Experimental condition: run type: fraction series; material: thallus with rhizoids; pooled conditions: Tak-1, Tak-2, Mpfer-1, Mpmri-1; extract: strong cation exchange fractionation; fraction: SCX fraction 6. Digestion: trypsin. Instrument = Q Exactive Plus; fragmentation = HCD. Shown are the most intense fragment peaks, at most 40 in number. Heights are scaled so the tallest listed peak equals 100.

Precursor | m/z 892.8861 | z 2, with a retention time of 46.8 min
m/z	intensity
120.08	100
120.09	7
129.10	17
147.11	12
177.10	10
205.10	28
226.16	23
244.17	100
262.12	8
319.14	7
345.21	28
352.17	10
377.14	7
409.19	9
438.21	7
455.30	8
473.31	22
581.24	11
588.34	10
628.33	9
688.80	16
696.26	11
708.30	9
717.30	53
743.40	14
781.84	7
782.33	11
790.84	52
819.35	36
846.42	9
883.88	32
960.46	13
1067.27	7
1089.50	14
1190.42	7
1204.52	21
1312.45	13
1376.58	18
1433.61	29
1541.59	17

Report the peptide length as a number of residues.
It has 16 residues.

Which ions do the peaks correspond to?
{"y1": 147.11, "y2": 244.17, "y3": 345.21, "y4": 473.31, "y5": 588.34, "y7": 846.42, "y8": 960.46, "y9": 1089.50, "y10": 1204.52, "y12": 1376.58, "y12++": 688.80, "y13": 1433.61, "y13++": 717.30, "y14++": 790.84, "y15++": 819.35, "b2": 205.10, "b3": 352.17, "b4": 409.19, "b6": 581.24, "b7": 696.26, "b12": 1312.45, "b14": 1541.59, "y1-H2O": 129.10, "y2-H2O": 226.16, "y4-H2O": 455.30, "y13-H2O++": 708.30, "y14-H2O++": 781.84, "y14-NH3++": 782.33, "a2": 177.10, "precursor-H2O++": 883.88, "internal GFG": 262.12, "internal GFGG": 319.14, "internal FGGD": 377.14, "Imm-F": 120.08}

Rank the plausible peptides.
1) FGFGGDDENEEDKTPK 0.99

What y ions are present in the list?
y1, y2, y3, y4, y5, y7, y8, y9, y10, y12, y13, y14 and y15.

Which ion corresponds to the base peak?
The ion y2 accounts for m/z 244.17: the last 2 residues (PK), charge 1+.